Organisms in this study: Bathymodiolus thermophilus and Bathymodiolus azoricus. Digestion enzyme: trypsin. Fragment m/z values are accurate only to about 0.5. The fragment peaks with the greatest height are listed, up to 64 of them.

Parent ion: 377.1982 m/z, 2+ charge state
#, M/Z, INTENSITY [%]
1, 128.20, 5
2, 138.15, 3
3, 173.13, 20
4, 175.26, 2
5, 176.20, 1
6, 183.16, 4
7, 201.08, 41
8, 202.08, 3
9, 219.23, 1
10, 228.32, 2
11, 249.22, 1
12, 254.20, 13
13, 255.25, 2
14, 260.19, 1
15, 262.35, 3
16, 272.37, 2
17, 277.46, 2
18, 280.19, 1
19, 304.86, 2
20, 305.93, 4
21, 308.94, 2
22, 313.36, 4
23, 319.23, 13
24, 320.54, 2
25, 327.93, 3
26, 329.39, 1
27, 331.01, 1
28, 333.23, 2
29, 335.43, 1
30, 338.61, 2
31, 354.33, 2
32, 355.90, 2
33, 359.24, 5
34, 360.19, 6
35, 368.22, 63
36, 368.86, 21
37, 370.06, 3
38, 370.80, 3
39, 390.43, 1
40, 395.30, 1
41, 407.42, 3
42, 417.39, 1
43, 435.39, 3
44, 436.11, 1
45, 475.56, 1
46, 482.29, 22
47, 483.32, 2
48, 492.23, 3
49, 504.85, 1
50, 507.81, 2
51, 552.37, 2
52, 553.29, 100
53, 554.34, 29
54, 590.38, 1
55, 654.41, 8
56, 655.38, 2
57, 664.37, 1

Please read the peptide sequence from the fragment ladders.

The precursor has m/z 377.1982 and charge 2+, which gives a neutral mass of 752.382 Da.

y series, read from the C-terminus, beginning at water plus a proton (19.018):
y1 175.26: +156.24 = R
y2 262.35: +87.09 = S
y3 319.23: +56.88 = G
y4 482.29: +163.06 = Y
y5 553.29: +71.00 = A
y6 654.41: +101.12 = T
From the last y ion to the intact peptide (MH+): 98.98 = V

Stepping through the b ions from the N-terminus, beginning from a proton (1.007):
b2 201.08: +200.07 = a gap consistent with A + E, or C + P, or L/I + S, or T + V
b3 272.37: +71.29 = A
b4 435.39: +163.02 = Y
b5 492.23: +56.84 = G
Gap between the last b ion and the whole peptide (MH+, less water): 243.15 = a gap consistent with D + K/Q, or E + N, or G + W, or R + S

Match: VTAYGSR, calculated mass 752.382 Da.

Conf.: 0.98
Matched peaks: y1 +R = 175.26 | y2 +S = 262.35 | y3 +G = 319.23 | y4 +Y = 482.29 | y5 +A = 553.29 | y6 +T = 654.41 | b2 +VT = 201.08 | b3 +A = 272.37 | b4 +Y = 435.39 | b5 +G = 492.23 | b2-H2O = 183.16 | b3-H2O = 254.20 | a2 = 173.13 | parent-H2O++ = 368.22 | y4 isotope = 483.32 | y5 isotope = 554.34 | y6 isotope = 655.38